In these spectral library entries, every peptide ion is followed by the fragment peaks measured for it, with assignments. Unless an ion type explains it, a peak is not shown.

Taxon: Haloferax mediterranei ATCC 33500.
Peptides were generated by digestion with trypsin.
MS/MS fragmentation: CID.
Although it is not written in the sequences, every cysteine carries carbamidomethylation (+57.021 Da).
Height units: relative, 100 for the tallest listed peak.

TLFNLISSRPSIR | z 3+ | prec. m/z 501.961
86.097	15	imm. L/I
120.079	12	imm. F
175.120	9	y1
187.143	100	a2
215.139	49	b2
228.137	5	y4-NH3^2
401.731	15	y7^2
458.271	9	y8^2
571.840	24	y10^2
645.371	100	y11^2
701.910	5	y12^2
Probability correct: 0.99

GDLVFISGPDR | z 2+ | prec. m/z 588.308
72.079	16	imm. V
86.096	51	imm. L/I
120.078	8	imm. F
175.120	7	y1
286.137	100	b3
385.207	50	b4
444.220	38	y4
445.745	7	y8^2
531.250	85	y5
644.338	42	y6
645.364	14	b6
732.391	10	b7
791.404	71	y7
890.472	11	y8
Probability correct: 0.99